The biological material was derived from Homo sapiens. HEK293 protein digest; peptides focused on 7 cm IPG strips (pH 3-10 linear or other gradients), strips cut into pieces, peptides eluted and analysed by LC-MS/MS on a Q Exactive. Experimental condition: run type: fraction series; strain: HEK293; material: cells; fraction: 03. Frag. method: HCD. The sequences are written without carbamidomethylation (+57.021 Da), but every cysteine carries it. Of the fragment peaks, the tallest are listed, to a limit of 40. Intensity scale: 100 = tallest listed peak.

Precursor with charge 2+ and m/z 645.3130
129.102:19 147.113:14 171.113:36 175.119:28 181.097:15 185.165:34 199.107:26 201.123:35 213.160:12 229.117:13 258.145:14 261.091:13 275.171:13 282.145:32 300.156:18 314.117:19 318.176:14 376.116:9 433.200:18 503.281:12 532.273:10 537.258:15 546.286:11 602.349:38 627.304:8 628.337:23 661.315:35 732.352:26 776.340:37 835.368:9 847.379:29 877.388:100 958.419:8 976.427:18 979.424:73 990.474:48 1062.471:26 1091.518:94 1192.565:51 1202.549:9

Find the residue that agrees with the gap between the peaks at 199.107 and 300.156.
gap=101.049; residue=threonine (T); residue mass=101.048

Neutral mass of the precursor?
The calculation (m/z − 1.00728) × 2 returns 1288.611 Da.

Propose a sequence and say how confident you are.
1. PTTLTDEEIN[Deamidated]R - 99%

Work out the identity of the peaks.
[(175.119, "y1 +R"), (532.273, "y4 +EIN[Deamidated]"), (661.315, "y5 +E"), (776.340, "y6 +D"), (877.388, "y7 +T"), (990.474, "y8 +L"), (1091.518, "y9 +T"), (1192.565, "y10 +T"), (199.107, "b2 +PT"), (300.156, "b3 +T"), (537.258, "y9-18^2"), (181.097, "b2-18"), (282.145, "b3-18"), (171.113, "a2"), (201.123, "internal IN[Deamidated]-28"), (229.117, "internal IN[Deamidated]")]

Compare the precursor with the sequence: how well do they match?
Calc. m/z 645.3146, error -2.5 ppm.

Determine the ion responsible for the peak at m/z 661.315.
m/z 661.315 is labelled y5, which refers to the last 5 residues (EEINR), charge 1+.